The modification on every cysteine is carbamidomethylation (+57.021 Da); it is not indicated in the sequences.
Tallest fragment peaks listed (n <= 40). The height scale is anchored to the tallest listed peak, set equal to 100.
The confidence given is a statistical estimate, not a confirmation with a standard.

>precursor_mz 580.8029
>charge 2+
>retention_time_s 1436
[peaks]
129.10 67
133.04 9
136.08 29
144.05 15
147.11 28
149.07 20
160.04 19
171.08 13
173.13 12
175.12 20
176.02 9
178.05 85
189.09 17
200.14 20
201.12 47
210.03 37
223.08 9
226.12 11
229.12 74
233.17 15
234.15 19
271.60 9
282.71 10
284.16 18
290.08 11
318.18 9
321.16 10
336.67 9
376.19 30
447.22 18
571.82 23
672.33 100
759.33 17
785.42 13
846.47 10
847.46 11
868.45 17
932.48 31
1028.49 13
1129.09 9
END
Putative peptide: VEFIPQEGNK (very high)
PTMs: none; Elemental formula: C52H81N13O17; Calculated monoisotopic mass: 1159.5873 Da; Error: +3.4 ppm; Cleavages seen: 6 of 9; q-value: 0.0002; Measured neutral mass: 1159.591 Da
Marked peaks: 672.33: y6 | 229.12: b2 | 129.10: y1-H2O | 201.12: a2 | 932.48: y8 | 376.19: b3 | 147.11: y1 | 447.22: y4 | 785.42: y7 | 336.67: y6++ | 318.18: y3

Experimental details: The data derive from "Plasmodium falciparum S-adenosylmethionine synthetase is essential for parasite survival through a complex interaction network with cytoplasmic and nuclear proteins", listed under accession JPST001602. Sample details: organism: Plasmodium falciparum; strain: NF54; extract: streptavidin pull-down of biotinylated proteins; method: nanoLC-MS/MS Orbitrap Exploris 480 DDA positive mode. Enzyme: trypsin. Fragment ions were generated by HCD.